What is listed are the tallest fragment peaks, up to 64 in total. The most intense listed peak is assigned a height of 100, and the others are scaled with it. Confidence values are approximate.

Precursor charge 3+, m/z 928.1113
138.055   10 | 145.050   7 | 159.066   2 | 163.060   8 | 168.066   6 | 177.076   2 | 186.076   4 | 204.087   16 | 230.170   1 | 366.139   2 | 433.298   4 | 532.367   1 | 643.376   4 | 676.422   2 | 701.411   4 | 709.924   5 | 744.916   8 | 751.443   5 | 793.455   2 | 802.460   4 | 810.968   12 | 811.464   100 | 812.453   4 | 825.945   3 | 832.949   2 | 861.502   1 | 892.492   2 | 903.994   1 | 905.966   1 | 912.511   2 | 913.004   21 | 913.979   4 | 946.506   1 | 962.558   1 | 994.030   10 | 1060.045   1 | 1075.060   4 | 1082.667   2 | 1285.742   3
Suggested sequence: (tmt)-NLTGQGSVGK(tmt) carrying about 1362 Da of N-glycan of unsettled composition, taking the precursor as the M+1 isotope peak
How sure: fairly confident
Precursor neutral mass: 2781.312 Da
Identified fragments:
mz,ion
138.06,oxonium HexNAc fragment
168.07,oxonium HexNAc-2H2O
186.08,oxonium HexNAc-H2O
204.09,oxonium HexNAc
230.17,cleaved tag
366.14,oxonium HexHexNAc
433.30,y2
532.37,y3
676.42,y5
709.92,Y0(2+)
811.46,Y1(2+)
861.50,y7
913.00,Y2(2+)
962.56,y8
994.03,Y3(2+)
1075.06,Y4(2+)

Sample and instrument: Derived from Chlamydomonas reinhardtii. Sample conditions: material: extracellular vesicles from culture medium. Proteolysis: trypsin. Instrument and fragmentation method: Orbitrap Fusion, HCD.